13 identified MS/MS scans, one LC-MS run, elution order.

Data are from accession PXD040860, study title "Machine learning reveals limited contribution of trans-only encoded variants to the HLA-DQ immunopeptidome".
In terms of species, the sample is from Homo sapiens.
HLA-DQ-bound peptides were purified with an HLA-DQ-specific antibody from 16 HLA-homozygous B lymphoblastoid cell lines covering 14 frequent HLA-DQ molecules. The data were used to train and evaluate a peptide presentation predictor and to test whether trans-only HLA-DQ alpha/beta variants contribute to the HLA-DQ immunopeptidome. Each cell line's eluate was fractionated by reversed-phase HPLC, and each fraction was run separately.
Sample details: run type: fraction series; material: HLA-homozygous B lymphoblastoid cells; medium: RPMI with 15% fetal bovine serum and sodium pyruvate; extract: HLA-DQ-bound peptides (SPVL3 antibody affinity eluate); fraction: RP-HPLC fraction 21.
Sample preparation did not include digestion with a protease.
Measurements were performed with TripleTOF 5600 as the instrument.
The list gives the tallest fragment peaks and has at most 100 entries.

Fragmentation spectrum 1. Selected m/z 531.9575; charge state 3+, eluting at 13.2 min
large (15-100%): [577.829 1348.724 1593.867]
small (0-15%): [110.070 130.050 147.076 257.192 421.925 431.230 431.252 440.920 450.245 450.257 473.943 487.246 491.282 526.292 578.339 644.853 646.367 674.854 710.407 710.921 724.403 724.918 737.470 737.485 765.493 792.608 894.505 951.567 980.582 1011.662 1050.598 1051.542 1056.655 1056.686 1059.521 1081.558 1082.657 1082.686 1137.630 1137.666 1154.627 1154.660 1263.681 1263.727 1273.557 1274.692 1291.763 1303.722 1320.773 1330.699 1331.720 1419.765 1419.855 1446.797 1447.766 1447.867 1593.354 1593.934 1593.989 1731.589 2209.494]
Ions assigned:
147.08,y(1) +Q
1081.56,y(9)
1154.63,b(10)
577.83,b(10)++
646.37,b(11)++ +H
1348.72,b(12) +G
674.85,b(12)++
1447.77,b(13) +V
724.40,b(13)++
130.05,y(1)-NH3
951.57,b(8)-NH3
1137.63,b(10)-NH3
1274.69,b(11)-NH3
1330.70,b(12)-H2O
1331.72,b(12)-NH3
526.29,p-NH3+++
1593.87,p
110.07,imm. H
Putative peptide: SGVIRRLWADHGVQ, probable, 90%
Precursor mass error: -1.8 ppm
Matched intensity: 65%
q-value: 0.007
Taxon: Homo sapiens

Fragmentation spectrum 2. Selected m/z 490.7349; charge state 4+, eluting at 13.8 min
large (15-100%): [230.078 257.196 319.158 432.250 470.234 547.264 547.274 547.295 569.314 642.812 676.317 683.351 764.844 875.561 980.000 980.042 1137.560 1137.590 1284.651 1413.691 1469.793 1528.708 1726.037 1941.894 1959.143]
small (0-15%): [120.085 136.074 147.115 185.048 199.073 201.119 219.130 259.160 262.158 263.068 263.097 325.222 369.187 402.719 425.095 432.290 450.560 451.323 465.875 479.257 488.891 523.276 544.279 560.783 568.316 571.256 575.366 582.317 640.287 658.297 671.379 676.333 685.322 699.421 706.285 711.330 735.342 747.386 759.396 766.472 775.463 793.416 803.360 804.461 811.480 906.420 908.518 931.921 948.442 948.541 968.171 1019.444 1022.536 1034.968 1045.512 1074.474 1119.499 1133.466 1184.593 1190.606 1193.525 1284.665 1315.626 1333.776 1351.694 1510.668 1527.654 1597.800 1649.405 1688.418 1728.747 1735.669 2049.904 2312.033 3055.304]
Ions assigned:
147.12,y(1) +K
319.16,y(3) +GD
432.25,y(4) +L
547.27,y(5) +D
676.32,y(6) +E
230.08,b(2) +DN
568.32,b(5) +PKI
402.72,b(7)++ +VH
1022.54,b(9) +AF
1137.56,b(10) +D
642.81,b(11)++ +M[Oxidation]
764.84,b(13)++ +ED
658.30,y(6)-H2O
560.78,b(10)-NH3++
1510.67,b(13)-H2O
575.37,PKIVH internal
Putative peptide: DNPKIVHAFDM[Oxidation]EDLGDK, secure, 99%
Precursor mass error: +3.1 ppm
Matched intensity: 27%
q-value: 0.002
Taxon: Homo sapiens

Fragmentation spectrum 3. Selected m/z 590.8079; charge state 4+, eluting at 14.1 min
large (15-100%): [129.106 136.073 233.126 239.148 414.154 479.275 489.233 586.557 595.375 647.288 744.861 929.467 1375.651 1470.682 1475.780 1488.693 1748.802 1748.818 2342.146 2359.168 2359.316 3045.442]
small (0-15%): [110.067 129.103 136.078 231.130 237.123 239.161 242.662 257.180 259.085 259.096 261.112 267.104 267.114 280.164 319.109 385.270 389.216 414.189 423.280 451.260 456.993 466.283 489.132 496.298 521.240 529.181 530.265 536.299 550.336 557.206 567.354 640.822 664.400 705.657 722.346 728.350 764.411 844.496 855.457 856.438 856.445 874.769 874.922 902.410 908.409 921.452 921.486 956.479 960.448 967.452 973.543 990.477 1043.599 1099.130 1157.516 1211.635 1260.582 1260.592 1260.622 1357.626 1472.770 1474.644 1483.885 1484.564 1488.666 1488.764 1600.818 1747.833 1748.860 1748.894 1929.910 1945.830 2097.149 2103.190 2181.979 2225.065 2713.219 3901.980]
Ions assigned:
414.15,y(3) +HEE
728.35,y(5) +KW
856.44,y(6) +K
1260.59,y(9) +EFQ
1375.65,y(10) +D
1488.69,y(11) +L
744.86,y(11)++
1748.82,y(13) +PY
874.92,y(13)++
242.66,b(4)++
259.10,y(2)-H2O
967.45,y(7)-NH3
1357.63,y(10)-H2O
1470.68,y(11)-H2O
239.15,b(2)-H2O
855.46,b(7)-NH3
1211.64,b(10)-H2O
586.56,p-NH3++++
489.23,PYLD internal
136.08,imm. Y
Putative peptide: KQKVQPYLDEFQKKWHEE, probable, 90%
Precursor mass error: +2.7 ppm
Matched intensity: 24%
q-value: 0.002
Taxon: Bos taurus

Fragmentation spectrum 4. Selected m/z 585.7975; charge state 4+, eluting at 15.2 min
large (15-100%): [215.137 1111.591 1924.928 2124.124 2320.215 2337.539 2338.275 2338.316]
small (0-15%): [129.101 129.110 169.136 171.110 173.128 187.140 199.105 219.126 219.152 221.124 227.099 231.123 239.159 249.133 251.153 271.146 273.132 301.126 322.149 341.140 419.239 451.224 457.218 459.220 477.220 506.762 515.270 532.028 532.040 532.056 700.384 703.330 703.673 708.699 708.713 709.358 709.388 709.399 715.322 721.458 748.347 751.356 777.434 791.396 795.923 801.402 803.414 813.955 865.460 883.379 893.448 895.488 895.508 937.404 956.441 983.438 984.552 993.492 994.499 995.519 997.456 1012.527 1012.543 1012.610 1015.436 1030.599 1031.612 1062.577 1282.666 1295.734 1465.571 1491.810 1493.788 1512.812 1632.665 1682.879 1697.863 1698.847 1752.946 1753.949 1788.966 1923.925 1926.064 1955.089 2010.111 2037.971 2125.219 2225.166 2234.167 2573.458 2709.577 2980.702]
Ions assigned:
215.14,y(2) +PV
865.46,b(6)
1012.53,b(7) +F
506.76,b(7)++
1111.59,b(8) +V
1698.85,b(13)
1924.93,b(15) +PE
249.13,b(2)-NH3
994.50,b(7)-H2O
Putative peptide: KHLHYWFVESQKDPENSPV, probable, 90%
Precursor mass error: +11.7 ppm
Matched intensity: 16%
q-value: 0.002
Taxon: Homo sapiens

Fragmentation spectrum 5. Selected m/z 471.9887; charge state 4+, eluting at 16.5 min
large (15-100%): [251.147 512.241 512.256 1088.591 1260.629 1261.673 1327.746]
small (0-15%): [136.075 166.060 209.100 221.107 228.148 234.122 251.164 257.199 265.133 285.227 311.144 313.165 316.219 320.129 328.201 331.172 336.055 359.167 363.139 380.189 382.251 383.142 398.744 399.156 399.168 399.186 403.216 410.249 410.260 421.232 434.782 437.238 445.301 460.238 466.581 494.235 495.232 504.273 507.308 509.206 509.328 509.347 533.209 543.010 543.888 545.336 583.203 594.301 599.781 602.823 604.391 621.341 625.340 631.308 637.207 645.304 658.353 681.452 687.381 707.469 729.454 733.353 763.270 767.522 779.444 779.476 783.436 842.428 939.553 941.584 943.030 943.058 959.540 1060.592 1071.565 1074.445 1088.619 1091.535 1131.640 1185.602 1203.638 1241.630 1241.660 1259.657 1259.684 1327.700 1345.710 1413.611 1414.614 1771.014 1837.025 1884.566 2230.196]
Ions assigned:
399.17,y(3) +HEN
512.24,y(4) +L
625.34,y(5) +I
313.17,y(5)++
399.19,y(7)++ +DG
228.15,b(2) +AR
681.45,b(6)
398.74,b(7)++ +D
959.54,b(8) +Y
1088.59,b(9) +E
1260.63,b(11) +DG
494.24,y(4)-H2O
779.44,b(7)-NH3
1071.57,b(9)-NH3
1185.60,b(10)-H2O
1060.59,a(9)
136.08,imm. Y
Putative peptide: ARALIRDYEDGILHEN, probable, 90%
Precursor mass error: -12.3 ppm
Matched intensity: 32%
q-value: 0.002
Taxon: Homo sapiens

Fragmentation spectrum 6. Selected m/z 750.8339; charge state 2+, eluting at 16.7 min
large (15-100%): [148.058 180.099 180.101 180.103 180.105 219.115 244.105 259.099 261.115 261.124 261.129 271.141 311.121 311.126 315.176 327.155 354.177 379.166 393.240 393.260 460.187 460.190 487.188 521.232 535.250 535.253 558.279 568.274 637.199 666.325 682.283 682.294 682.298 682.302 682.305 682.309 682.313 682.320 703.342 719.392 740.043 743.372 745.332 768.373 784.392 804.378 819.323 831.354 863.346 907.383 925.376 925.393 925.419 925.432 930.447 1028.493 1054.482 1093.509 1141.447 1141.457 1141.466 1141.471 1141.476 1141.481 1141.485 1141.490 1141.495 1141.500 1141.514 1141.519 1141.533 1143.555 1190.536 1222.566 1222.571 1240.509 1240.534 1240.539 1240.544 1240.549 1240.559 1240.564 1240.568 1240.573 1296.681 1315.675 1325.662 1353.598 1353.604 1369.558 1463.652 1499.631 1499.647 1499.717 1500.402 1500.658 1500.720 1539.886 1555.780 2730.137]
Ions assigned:
148.06,y(1) +E
311.13,y(2) +Y
682.31,y(6)
925.39,y(8) +GW
1141.48,y(10) +SE
1240.55,y(11) +V
261.13,b(2) +LM[Oxidation]
1190.54,b(11)
1353.60,b(12) +Y
907.38,y(8)-H2O
1369.56,y(12)-H2O
930.45,b(8)-NH3
Putative peptide: LM[Oxidation]VSEGWKDAGYE, probable, 90%
Precursor mass error: -4.7 ppm
Matched intensity: 14%
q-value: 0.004
Taxon: Homo sapiens

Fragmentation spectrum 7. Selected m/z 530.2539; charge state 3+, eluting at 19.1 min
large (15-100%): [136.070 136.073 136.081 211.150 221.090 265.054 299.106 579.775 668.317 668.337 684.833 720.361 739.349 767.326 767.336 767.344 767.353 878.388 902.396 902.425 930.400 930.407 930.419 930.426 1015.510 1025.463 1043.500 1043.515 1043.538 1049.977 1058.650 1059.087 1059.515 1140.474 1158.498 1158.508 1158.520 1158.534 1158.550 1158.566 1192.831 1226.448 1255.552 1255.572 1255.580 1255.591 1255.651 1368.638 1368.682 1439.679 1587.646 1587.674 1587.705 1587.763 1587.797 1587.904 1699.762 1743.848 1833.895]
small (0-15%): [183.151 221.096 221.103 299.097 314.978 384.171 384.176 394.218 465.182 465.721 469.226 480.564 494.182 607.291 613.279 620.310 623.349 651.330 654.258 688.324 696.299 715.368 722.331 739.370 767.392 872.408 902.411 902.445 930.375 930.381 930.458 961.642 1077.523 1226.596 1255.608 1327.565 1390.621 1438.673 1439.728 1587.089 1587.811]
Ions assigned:
221.10,y(2) +AM
767.34,b(7)
384.18,b(7)++
930.41,b(8) +Y
1043.50,b(9) +I
1158.52,b(10) +D
1255.57,b(11) +P
684.83,b(12)++ +I
739.35,a(7)
902.41,a(8)
Putative peptide: RHGSEEAYIDPIAM, secure, 99%
Precursor mass error: +3.0 ppm
Matched intensity: 15%
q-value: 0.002
Taxon: Homo sapiens

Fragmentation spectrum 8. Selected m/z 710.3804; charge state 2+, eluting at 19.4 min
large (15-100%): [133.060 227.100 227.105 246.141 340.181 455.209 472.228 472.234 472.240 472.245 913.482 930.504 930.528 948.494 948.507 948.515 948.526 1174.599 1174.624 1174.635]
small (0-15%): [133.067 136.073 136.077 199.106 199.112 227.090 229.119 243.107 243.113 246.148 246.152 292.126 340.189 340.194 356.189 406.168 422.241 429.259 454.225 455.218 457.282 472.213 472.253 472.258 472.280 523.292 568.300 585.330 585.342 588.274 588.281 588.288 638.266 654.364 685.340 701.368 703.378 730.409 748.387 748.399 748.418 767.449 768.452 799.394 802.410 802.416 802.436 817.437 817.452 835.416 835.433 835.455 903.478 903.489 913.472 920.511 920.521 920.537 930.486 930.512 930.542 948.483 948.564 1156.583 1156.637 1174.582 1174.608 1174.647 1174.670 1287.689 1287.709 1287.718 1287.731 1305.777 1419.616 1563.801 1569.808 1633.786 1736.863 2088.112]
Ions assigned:
133.06,y(1) +N
246.15,y(2) +I
472.24,y(4) +PE
835.42,y(7) +YSI
457.28,b(4)
585.33,b(5) +Q
748.40,b(6) +Y
835.43,b(7) +S
948.52,b(8) +I
523.29,b(9)++ +P
1174.61,b(10) +E
1287.69,b(11) +I
229.12,y(2)-NH3
454.23,y(4)-H2O
455.22,y(4)-NH3
568.30,b(5)-NH3
930.50,b(8)-H2O
1156.58,b(10)-H2O
920.52,a(8)
701.37,p-H2O++
136.08,imm. Y
Putative peptide: KTLNQYSIPEIN, secure, 99%
Precursor mass error: +4.0 ppm
Matched intensity: 20%
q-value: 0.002
Taxon: Homo sapiens

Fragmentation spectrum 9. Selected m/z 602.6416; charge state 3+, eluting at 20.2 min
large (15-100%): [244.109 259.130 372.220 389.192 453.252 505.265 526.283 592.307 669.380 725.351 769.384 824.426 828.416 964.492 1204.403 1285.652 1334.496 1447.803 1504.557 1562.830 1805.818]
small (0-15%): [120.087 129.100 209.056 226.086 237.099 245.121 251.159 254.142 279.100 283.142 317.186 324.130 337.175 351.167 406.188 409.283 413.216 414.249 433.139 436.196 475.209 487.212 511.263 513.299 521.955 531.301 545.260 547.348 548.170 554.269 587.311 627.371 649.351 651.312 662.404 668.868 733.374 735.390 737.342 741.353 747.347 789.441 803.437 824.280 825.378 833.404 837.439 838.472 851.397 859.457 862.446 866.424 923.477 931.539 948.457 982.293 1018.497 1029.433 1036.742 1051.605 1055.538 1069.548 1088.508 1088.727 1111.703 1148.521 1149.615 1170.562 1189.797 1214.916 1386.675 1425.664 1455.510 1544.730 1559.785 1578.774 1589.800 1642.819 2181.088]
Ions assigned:
505.27,y(5)
725.35,y(7) +GY
824.43,y(8) +V
923.48,y(9) +V
526.28,y(10)++ +K
668.87,y(12)++ +WV
733.37,y(13)++ +E
1562.83,y(14) +P
226.09,b(2)-H2O
964.49,b(8)-H2O
828.42,b(15)-NH3++
414.25,WVK internal
Putative peptide: ENPEWVKVVGYKGSVD, secure, 99%
Precursor mass error: +1.9 ppm
Matched intensity: 25%
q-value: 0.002
Taxon: Homo sapiens

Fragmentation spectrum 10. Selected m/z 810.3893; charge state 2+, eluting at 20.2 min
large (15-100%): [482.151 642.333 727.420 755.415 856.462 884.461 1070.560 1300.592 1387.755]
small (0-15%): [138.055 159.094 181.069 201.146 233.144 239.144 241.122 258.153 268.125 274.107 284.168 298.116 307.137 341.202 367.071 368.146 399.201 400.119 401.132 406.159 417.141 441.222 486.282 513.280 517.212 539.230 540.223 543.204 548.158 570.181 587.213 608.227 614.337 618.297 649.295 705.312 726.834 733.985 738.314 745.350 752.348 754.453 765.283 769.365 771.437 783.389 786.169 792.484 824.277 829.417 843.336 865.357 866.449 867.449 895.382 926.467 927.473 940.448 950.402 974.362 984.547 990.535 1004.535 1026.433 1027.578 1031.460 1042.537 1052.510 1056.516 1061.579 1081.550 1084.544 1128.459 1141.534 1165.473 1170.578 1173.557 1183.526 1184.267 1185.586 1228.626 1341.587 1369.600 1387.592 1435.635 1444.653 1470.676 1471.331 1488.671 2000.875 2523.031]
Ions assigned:
865.36,y(7)
258.15,b(2) +TR
642.33,b(5) +QQQ
755.42,b(6) +L
884.46,b(7) +E
1300.59,b(10) +WDD
1488.67,b(12) +ST
866.45,b(7)-H2O
1369.60,b(11)-H2O
614.34,a(5)
727.42,a(6)
856.46,a(7)
417.14,WDD internal
159.09,imm. W
Putative peptide: TRQQQLEWDDSTL, secure, 99%
Precursor mass error: +3.3 ppm
Matched intensity: 35%
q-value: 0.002
Taxon: Homo sapiens

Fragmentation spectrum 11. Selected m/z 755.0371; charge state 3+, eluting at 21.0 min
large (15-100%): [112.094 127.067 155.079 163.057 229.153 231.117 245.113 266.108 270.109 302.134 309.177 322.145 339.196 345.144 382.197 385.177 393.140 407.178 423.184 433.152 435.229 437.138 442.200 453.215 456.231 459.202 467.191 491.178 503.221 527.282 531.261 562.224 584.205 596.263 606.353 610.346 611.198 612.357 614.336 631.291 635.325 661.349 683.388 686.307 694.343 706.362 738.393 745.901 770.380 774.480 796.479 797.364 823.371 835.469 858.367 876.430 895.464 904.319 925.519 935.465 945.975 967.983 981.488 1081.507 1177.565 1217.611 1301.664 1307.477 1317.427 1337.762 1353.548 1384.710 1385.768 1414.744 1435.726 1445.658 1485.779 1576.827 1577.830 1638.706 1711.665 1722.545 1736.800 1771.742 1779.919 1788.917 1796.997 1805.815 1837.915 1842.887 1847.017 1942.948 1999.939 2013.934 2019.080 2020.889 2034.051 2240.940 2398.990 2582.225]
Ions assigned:
245.11,y(2) +PE
302.13,y(3) +G
686.31,y(7)
683.39,b(6)
796.48,b(7) +L
1301.66,b(11)
1414.74,b(12) +L
1577.83,b(13) +Y
895.46,b(15)++ +PD
945.98,b(16)++ +T
981.49,b(17)++ +A
925.52,b(8)-H2O
Putative peptide: VPRKSDLFQDDLYPDTAGPE, probable, 90%
Precursor mass error: +4.0 ppm
Matched intensity: 21%
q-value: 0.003

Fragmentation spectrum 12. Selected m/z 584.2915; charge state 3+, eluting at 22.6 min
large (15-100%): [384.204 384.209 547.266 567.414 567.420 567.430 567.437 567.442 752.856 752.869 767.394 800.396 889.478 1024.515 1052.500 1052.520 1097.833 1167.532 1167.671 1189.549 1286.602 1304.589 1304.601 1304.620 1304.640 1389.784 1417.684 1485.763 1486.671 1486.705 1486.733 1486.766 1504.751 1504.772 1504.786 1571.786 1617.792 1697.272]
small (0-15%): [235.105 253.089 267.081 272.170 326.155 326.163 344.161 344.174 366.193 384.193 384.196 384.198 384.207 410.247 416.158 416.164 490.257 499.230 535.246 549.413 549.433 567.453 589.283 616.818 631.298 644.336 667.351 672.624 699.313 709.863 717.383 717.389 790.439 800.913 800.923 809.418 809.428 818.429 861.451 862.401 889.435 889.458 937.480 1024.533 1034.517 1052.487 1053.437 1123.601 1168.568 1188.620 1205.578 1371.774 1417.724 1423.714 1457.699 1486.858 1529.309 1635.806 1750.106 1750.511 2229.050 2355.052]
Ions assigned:
862.40,y(7)
1635.81,y(14)
547.27,b(4)
717.38,b(6) +GL
818.43,b(7) +T
889.46,b(8) +A
1052.52,b(9) +Y
1304.60,b(11) +HD
1417.68,b(12) +I
1504.75,b(13) +S
752.87,b(13)++
1617.79,b(14) +L
809.42,b(14)++
800.40,b(7)-H2O
1034.52,b(9)-H2O
1286.60,b(11)-H2O
1486.71,b(13)-H2O
235.11,a(2)
1024.53,a(9)
416.16,YHD internal
Putative peptide: DFQRGLTAYHDISLD, secure, 99%
Precursor mass error: +11.7 ppm
Matched intensity: 30%
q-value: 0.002
Taxon: Homo sapiens

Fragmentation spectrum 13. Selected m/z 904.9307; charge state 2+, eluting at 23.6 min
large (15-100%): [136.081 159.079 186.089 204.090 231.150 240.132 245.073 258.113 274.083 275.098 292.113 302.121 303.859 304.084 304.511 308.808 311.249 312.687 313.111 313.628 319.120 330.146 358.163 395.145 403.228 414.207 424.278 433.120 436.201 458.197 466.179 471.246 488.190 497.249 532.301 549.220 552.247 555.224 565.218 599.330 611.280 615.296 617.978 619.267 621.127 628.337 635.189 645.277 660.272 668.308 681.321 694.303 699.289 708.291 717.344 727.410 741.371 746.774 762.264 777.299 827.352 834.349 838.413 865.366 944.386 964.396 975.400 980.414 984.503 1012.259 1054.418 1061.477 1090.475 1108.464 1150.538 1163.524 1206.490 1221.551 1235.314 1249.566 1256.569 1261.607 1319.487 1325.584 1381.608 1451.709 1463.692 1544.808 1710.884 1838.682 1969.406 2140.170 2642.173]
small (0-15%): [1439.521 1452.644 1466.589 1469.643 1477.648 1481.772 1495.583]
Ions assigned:
1451.71,y(12)
245.07,b(2) +DE
358.16,b(3) +L
471.25,b(4) +L
727.41,b(6) +QK
984.50,b(8) +EQ
1261.61,b(10) +NY
1463.69,b(12) +SD
717.34,y(12)-H2O++
838.41,y(14)-H2O++
Putative peptide: DELLQKEQNYSDDVL, secure, 99%
Precursor mass error: -0.4 ppm
Matched intensity: 16%
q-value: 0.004
Taxon: Homo sapiens